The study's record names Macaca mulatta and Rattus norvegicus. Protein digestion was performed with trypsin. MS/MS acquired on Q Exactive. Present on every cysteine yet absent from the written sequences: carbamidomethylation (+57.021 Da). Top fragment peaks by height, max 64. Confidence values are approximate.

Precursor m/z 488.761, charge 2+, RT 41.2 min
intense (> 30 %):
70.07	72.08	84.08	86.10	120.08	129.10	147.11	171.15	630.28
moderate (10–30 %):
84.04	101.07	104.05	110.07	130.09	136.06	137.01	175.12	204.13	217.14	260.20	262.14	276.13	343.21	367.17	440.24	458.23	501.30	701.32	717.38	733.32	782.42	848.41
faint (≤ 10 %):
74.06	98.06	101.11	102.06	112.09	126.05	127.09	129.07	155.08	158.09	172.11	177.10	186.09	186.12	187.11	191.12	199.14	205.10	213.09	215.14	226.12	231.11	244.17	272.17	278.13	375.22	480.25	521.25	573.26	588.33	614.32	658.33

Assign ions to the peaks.
147.11 -> y1; 204.13 -> y2; 501.30 -> y5; 588.33 -> y6; 717.38 -> y7; 848.41 -> y8; 573.26 -> b5; 129.10 -> y1-18; 130.09 -> y1-17; 186.12 -> y2-18; 187.11 -> y2-17; 101.11 -> a1; 480.25 -> parent-17^2+; 70.07 -> immonium P; 84.04 -> immonium E-18; 84.08 -> immonium K-17; 86.10 -> immonium L/I; 102.06 -> immonium E; 104.05 -> immonium M

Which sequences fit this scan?
KMESPSLGK (prob. 0.99)

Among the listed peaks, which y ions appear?
y1, y2, y5, y6, y7 and y8.